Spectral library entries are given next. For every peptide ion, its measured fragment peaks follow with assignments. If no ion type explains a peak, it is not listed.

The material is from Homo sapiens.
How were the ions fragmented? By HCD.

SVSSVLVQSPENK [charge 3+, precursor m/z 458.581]
(129.103 35) [y1-H2O]
(147.076 16) [internal SS-CO]
(147.113 24) [y1]
(159.113 999) [a2]
(175.072 26) [internal SS]
(185.093 17) [internal SP]
(185.165 66) [internal VL-CO]
(187.108 403) [b2]
(213.160 86) [internal VL]
(216.097 15) [internal QS]
(227.102 22) [internal PE]
(228.134 88) [internal VQ]
(244.129 191) [y4^2]
(256.129 246) [b3-H2O]
(261.156 171) [y2]
(274.140 291) [b3]
(282.181 19) [internal SVL-H2O]
(287.645 63) [y5^2]
(300.193 41) [internal SVL]
(315.169 14) [internal VQS]
(341.146 24) [internal PEN]
(341.219 21) [internal LVQ]
(342.670 156) [y6-H2O^2]
(343.162 109) [b4-H2O]
(351.675 49) [y6^2]
(361.171 18) [b4]
(372.189 49) [y3-H2O]
(387.224 237) [internal SSVL]
(390.198 22) [y3]
(392.204 14) [y7-H2O^2]
(392.698 12) [y7-NH3^2]
(401.209 58) [y7^2]
(432.245 20) [a5]
(442.230 289) [b5-H2O]
(448.743 18) [y8-H2O^2]
(460.242 137) [b5]
(470.227 47) [y4-NH3]
(487.251 519) [y4]
(498.277 21) [y9-H2O^2]
(507.289 20) [y9^2]
(555.315 287) [b6-H2O]
(573.325 235) [b6]
(574.282 816) [y5]
(585.311 80) [y11-H2O^2]
(654.383 42) [b7-H2O]
(672.391 24) [b7]
(684.333 200) [y6-H2O]
(685.317 458) [y6-NH3]
(702.342 626) [y6]
(783.397 92) [y7-H2O]
(801.411 317) [y7]
(896.480 43) [y8-H2O]
(914.498 206) [y8]
(1013.566 36) [y9]
Confidence: almost certain

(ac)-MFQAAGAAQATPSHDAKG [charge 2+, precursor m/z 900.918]
(101.071 116) [imm(Q)]
(110.071 78) [imm(H)]
(120.081 999) [imm(F)]
(129.066 39) [internal AG]
(146.063 29) [a1]
(159.077 79) [internal DA-CO]
(172.108 39) [internal QA-CO]
(187.071 117) [internal DA]
(200.103 215) [internal QA]
(271.140 89) [internal QAA]
(276.134 895) [internal FQ]
(321.126 229) [b2]
(347.171 162) [internal FQA]
(418.208 28) [internal FQAA]
(449.185 324) [b3]
(503.196 38) [b4-NH3]
(520.222 461) [b4]
(527.256 157) [y5]
(591.261 110) [b5]
(614.285 68) [y6]
(648.278 142) [b6]
(693.326 67) [y7-H2O]
(711.340 550) [y7]
(719.316 41) [b7]
(794.378 39) [y8-H2O]
(812.388 150) [y8]
(883.424 131) [y9]
(994.458 99) [y10-NH3]
(1011.484 50) [y10]
(1082.519 128) [y11]
(1153.561 56) [y12]
(1192.562 25) [y13-H2O]
(1210.576 145) [y13]
(1281.618 102) [y14]
(1352.652 63) [y15]
Confidence: almost certain

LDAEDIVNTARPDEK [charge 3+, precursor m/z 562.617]
(129.102 204) [y1-H2O]
(130.086 58) [y1-NH3]
(147.112 149) [y1]
(155.081 29) [internal TA-H2O]
(159.076 182) [internal DA-CO]
(173.092 151) [internal TA]
(187.071 167) [internal DA]
(201.086 171) [internal AE]
(201.123 781) [a2]
(213.089 26) [internal PD]
(217.082 55) [internal ED-CO]
(227.067 48) [internal ED-H2O]
(229.118 999) [b2]
(245.076 255) [internal ED]
(258.145 280) [y2-H2O]
(276.155 287) [y2]
(300.156 120) [b3]
(316.113 570) [internal DAE]
(328.187 40) [internal DIV]
(340.149 32) [internal EDI-H2O]
(358.161 114) [internal EDI]
(401.203 125) [a4]
(429.197 117) [b4]
(431.140 293) [internal DAED]
(457.231 29) [internal EDIV]
(465.734 49) [y8^2]
(488.236 156) [y4]
(515.271 181) [y9^2]
(516.230 51) [a5]
(544.224 59) [b5]
(571.812 207) [y10^2]
(629.326 227) [y11^2]
(644.340 80) [y5]
(685.340 64) [y12-NH3^2]
(693.844 102) [y12^2]
(715.368 171) [y6]
(729.367 283) [y13^2]
(778.369 58) [y14-NH3^2]
(786.878 156) [y14^2]
(816.420 186) [y7]
(912.446 33) [y8-H2O]
(930.464 723) [y8]
(1012.509 106) [y9-NH3]
(1029.531 630) [y9]
(1257.641 131) [y11]
Confidence: almost certain

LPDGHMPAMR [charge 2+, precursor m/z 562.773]
(110.072 87) [imm(H)]
(158.092 45) [y1-NH3]
(175.120 216) [y1]
(183.150 71) [a2]
(195.089 87) [internal GH]
(310.116 78) [internal DGH]
(400.189 70) [y7^2]
(457.704 67) [y8^2]
(474.251 604) [y4]
(497.227 206) [y9-H2O^2]
(506.231 999) [y9^2]
(605.290 392) [y5]
(742.346 98) [y6]
(799.376 252) [y7]
(914.405 354) [y8]
Confidence: almost certain

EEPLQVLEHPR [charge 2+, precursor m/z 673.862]
(110.072 25) [imm(H)]
(175.120 165) [y1]
(183.151 312) [internal PL-CO]
(211.145 200) [internal PL]
(231.099 143) [a2]
(241.084 44) [b2-H2O]
(259.094 153) [b2]
(272.174 408) [y2]
(338.135 77) [b3-H2O]
(339.205 407) [internal PLQ]
(409.233 316) [y3]
(430.747 60) [y7-H2O^2]
(431.237 86) [y7-NH3^2]
(438.276 54) [internal PLQV]
(439.749 78) [y7^2]
(451.218 42) [b4-H2O]
(496.292 53) [y8^2]
(538.274 311) [y4]
(544.818 999) [y9^2]
(651.360 592) [y5]
(664.855 72) [precursor-H2O^2]
(665.358 77) [precursor-H2O^2 M+1]
(680.406 47) [internal PLQVLE]
(750.427 709) [y6]
(878.492 575) [y7]
(991.574 64) [y8]
(1088.628 330) [y9]
Confidence: almost certain